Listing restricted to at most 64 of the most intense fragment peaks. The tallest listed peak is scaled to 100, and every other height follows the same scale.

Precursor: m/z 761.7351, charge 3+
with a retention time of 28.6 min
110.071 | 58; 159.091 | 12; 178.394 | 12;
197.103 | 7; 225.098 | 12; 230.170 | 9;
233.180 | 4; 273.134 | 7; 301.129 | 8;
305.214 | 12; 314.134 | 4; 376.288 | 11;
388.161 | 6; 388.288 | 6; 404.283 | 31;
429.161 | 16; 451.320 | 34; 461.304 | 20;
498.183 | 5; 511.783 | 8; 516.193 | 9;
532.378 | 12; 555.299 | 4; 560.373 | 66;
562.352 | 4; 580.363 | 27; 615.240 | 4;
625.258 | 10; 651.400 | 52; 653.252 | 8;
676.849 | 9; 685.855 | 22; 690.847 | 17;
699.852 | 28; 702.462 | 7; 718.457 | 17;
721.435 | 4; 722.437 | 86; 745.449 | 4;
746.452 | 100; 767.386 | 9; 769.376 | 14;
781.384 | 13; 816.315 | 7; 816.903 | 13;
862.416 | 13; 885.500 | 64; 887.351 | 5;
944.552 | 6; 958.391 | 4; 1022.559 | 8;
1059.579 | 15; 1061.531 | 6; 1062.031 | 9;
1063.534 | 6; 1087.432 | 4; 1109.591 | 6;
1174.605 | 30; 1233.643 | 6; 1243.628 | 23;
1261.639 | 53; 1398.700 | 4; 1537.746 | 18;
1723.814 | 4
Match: [+304.2071]-VGVWPTDDSHYAAEK[+304.2071]
How sure: 99%
Other possibilities: -
Modifications: a TMTpro tag on the N-terminus and a TMTpro tag on K15 | Calculated monoisotopic mass: 2282.1828 Da | Error: +0.3 ppm | Backbone bonds with an ion: 13 of 14 | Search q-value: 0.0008 | Protein match: Glucan 1,3-beta-glucosidase (BGL2, P15703) | Position in protein: 87-101 | Protein's organism: Saccharomyces cerevisiae | Observed mass: 2282.183 Da | Peptide ends: one end was not made by the enzyme | Stretches of unproven order: P5-T6
Peak labels:
110.071,imm(H)
159.091,imm(W)
197.103,int SH-CO
225.098,int SH
273.134,int HY-CO
301.129,int HY
305.214,whole tag
314.134,int PTD
376.288,a1
388.161,int SHY
404.283,b1
429.161,int PTDD
451.320,y1
461.304,b2
511.783,y6 2+
516.193,int PTDDS
532.378,a3
555.299,y7 2+
560.373,b3
562.352,y2-H2O
580.363,y2
651.400,y3
653.252,int PTDDSH
690.847,b10-H2O 2+
699.852,b10 2+
718.457,a4
722.437,y4
746.452,b4
769.376,y11 2+
781.384,b11 2+
816.903,b12 2+
862.416,y12 2+
885.500,y5
944.552,b6
1022.559,y6
1059.579,b7
1109.591,y7
1174.605,b8
1233.643,a9
1243.628,b9-H2O
1261.639,b9
1398.700,b10
1537.746,y11
1723.814,y12

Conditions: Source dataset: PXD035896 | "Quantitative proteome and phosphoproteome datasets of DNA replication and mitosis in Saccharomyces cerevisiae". This one is from Saccharomyces cerevisiae. Sample conditions: strain: W303; material: cells; genotype: wild type; medium: YEPD (yeast extract, peptone, glucose); method: TMT isobaric labelling. enzyme=trypsin. Tandem mass spectra were obtained by HCD.